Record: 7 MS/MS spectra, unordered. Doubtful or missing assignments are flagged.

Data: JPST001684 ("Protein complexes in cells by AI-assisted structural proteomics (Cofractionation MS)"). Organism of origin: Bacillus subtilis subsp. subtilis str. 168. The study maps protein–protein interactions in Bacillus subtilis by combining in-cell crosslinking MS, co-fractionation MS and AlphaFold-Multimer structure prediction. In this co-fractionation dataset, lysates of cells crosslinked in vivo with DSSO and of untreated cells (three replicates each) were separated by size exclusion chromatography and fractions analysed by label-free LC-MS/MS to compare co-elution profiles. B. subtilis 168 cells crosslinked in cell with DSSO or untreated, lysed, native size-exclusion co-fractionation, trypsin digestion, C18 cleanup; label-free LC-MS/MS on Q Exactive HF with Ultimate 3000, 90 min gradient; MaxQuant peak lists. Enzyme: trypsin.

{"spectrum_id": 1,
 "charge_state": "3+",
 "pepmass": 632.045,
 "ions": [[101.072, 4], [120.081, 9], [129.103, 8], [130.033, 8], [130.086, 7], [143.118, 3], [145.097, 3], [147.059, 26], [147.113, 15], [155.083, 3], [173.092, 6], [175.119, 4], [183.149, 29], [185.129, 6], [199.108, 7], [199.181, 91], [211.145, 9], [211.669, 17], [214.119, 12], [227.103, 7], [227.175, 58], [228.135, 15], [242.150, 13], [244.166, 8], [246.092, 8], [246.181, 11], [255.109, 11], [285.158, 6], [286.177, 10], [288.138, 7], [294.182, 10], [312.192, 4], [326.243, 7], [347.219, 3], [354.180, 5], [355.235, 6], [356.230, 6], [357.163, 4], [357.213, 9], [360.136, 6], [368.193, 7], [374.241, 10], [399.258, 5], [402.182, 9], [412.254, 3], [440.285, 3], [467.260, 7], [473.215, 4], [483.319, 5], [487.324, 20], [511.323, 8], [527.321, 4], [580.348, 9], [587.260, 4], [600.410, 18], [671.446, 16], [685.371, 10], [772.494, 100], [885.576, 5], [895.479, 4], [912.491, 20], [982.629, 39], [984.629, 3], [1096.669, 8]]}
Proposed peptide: LIVNAC[+71.0371]INPLTALLQVK (probable)
Protein: 2-dehydropantoate 2-reductase (panE, O34661) | Position in protein: 180-196 | Measured neutral mass: 1893.113 Da
Identified fragments:
- Q immonium, 101.072
- y1-H2O, 129.103
- y1-NH3, 130.086
- TA-CO internal, 145.097
- y1, 147.113
- TA-H2O internal, 155.083
- TA internal, 173.092
- PL-CO internal, 183.149
- AL internal, 185.129
- a2, 199.181
- PL internal, 211.145
- VN internal, 214.119
- b2, 227.175
- IN internal, 228.135
- LQ internal, 242.150
- y4++, 244.166
- AC[+71.0371] internal, 246.092
- y2, 246.181
- VNA internal, 285.158
- LTA internal, 286.177
- C[+71.0371]I internal, 288.138
- PLT-H2O internal, 294.182
- PLT internal, 312.192
- b3, 326.243
- LLQ internal, 355.235
- y3-H2O, 356.230
- y3-NH3, 357.213
- NAC[+71.0371] internal, 360.136
- y3, 374.241
- LTAL internal, 399.258
- C[+71.0371]IN internal, 402.182
- b4, 440.285
- NAC[+71.0371]I internal, 473.215
- y4, 487.324
- b5, 511.323
- y5, 600.410
- y6, 671.446
- b6, 685.371
- y7, 772.494
- y8, 885.576
- b8-NH3, 895.479
- b8, 912.491
- y9, 982.629
- y10, 1096.669

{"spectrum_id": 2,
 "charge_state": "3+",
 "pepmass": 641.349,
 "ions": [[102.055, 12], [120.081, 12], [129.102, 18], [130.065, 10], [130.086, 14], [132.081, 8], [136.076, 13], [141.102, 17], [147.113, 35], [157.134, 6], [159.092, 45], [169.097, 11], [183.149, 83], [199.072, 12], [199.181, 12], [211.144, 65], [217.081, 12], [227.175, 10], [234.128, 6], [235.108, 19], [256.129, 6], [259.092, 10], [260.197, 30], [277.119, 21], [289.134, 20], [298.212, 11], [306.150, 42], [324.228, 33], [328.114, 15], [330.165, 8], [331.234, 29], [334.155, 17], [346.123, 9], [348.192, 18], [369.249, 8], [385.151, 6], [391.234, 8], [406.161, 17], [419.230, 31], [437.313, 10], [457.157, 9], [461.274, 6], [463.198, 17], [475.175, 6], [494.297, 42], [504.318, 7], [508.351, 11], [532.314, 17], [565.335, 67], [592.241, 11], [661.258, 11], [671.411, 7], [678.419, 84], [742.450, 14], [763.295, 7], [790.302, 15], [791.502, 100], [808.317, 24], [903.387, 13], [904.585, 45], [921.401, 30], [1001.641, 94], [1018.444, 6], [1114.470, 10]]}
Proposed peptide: WFEESELPLLLAYALK (confident)
Modifications: none | Intensity explained: 85% | Protein: Uncharacterized metallophosphoesterase YunD (yunD, O32133) | Position in protein: 292-307 | Measured neutral mass: 1921.025 Da | Residues the ladder does not order: W1-F2, S5-E6
Identified fragments:
- E immonium, 102.055
- F immonium, 120.081
- y1-H2O, 129.102
- y1-NH3, 130.086
- Y immonium, 136.076
- y1, 147.113
- W immonium, 159.092
- LP-CO internal, 183.149
- ES-H2O internal, 199.072
- LL-CO internal, 199.181
- LP internal, 211.144
- ES internal, 217.081
- LL internal, 227.175
- AY internal, 235.108
- EE internal, 259.092
- y2, 260.197
- FE internal, 277.119
- LLA internal, 298.212
- LPL internal, 324.228
- EES-H2O internal, 328.114
- SEL internal, 330.165
- y3, 331.234
- b2, 334.155
- EES internal, 346.123
- LAY internal, 348.192
- FEE internal, 406.161
- LAYA internal, 419.230
- LPLL internal, 437.313
- LLAY internal, 461.274
- b3, 463.198
- y4, 494.297
- PLLLA internal, 508.351
- y5, 565.335
- b4, 592.241
- b5-H2O, 661.258
- PLLLAY internal, 671.411
- y6, 678.419
- b6-H2O, 790.302
- y7, 791.502
- b6, 808.317
- b7-H2O, 903.387
- y8, 904.585
- b7, 921.401
- y9, 1001.641
- b8, 1018.444

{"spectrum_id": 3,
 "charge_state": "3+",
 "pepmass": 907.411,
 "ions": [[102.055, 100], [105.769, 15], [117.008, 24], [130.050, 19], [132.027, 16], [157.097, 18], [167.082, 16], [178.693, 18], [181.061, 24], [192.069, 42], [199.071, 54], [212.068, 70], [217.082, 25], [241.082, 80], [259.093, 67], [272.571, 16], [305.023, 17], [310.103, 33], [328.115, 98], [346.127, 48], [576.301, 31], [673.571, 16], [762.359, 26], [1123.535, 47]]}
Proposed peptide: ESEEPSESIINNHYDTLGEAQETK (possible)
Measured neutral mass: 2719.211 Da
Identified fragments:
- a1, 102.055
- b2-H2O, 199.071
- b2, 217.082
- EE-H2O internal, 241.082
- EE internal, 259.093
- b3-H2O, 328.115
- b3, 346.127
- y5, 576.301
- y7, 762.359
- y20++, 1123.535

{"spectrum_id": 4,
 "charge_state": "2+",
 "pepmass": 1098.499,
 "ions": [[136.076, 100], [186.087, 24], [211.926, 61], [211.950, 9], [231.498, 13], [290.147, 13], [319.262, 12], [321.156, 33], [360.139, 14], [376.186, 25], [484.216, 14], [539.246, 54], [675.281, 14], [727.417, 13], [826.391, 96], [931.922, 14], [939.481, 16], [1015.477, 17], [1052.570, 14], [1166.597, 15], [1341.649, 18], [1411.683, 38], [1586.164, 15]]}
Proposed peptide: GGAYYSDAAC[+71.0371]NLISSIYNDK (probable)
Protein: Probable 6-phospho-beta-glucosidase (licH, P46320) | Position in protein: 311-330 | Measured neutral mass: 2194.983 Da
Identified fragments:
- Y immonium, 136.076
- b3, 186.087
- y3, 376.186
- y4, 539.246
- y7, 826.391
- y8, 939.481
- y9, 1052.570
- y10, 1166.597
- y12, 1411.683

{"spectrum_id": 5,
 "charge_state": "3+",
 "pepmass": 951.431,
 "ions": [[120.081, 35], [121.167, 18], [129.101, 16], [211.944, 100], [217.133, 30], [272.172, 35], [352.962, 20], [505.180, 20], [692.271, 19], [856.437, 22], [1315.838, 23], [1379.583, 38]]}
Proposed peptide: (-17.03)-QMDFILKEDGELAPFSVQEEDEGDK (possible)
Measured neutral mass: 2851.271 Da
Identified fragments:
- F immonium, 120.081
- y1-H2O, 129.101
- b4, 505.180
- y6, 692.271
- y12, 1379.583

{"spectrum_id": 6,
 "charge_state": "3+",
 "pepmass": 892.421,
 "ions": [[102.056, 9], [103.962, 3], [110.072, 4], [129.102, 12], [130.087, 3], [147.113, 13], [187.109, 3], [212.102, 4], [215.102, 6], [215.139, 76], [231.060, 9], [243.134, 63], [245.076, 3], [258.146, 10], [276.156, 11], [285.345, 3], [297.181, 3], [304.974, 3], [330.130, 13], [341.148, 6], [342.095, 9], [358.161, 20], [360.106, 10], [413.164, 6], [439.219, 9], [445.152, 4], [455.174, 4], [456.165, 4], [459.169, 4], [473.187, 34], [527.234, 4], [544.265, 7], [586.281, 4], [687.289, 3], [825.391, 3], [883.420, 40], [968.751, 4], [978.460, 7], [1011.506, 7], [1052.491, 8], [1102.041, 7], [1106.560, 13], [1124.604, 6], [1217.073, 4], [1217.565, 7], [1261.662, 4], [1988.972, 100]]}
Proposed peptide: LEDDVDPNETTGQHLKPAEFYEK (confident)
Modifications: none | Intensity explained: 89% | Protein: tRNA uridine(34) hydroxylase (trhO, O31457) | Position in protein: 101-123 | Measured neutral mass: 2674.241 Da | Residues the ladder does not order: L1-E2, P7-Q13, P17-E19
Identified fragments:
- E immonium, 102.056
- H immonium, 110.072
- y1-H2O, 129.102
- y1-NH3, 130.087
- y1, 147.113
- DV-CO internal, 187.109
- PN internal, 212.102
- DV internal, 215.102
- a2, 215.139
- DD internal, 231.060
- b2, 243.134
- ED internal, 245.076
- y2-H2O, 258.146
- y2, 276.156
- DDV internal, 330.130
- PNE internal, 341.148
- EDD-H2O internal, 342.095
- b3, 358.161
- EDD internal, 360.106
- y3, 439.219
- b4-H2O, 455.174
- EDDV internal, 459.169
- b4, 473.187
- y4, 586.281
- b6, 687.289
- y7, 883.420
- y8, 1011.506
- y18++, 1052.491
- y19++, 1102.041
- y9, 1124.604
- y21++, 1217.073
- y21++ 13C, 1217.565
- y10, 1261.662
- y17, 1988.972

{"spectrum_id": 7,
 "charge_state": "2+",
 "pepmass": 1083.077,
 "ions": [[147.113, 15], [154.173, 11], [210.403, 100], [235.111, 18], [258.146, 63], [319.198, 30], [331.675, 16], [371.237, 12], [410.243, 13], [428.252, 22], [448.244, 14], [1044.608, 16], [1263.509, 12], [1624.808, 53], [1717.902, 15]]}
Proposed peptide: SGLLGISGFSSDLRDIVEATK (probable)
Modifications: none | Intensity explained: 59% | Protein: Acetate kinase (ackA, P37877) | Position in protein: 270-290 | Measured neutral mass: 2164.139 Da | Residues the ladder does not order: S1-L3, L4-G5, S7-D12, L13-V17, A19-T20
Identified fragments:
- y1, 147.113
- b3, 258.146
- y3, 319.198
- b5-H2O, 410.243
- b5, 428.252
- y4, 448.244
- y9, 1044.608
- y15, 1624.808
- b17, 1717.902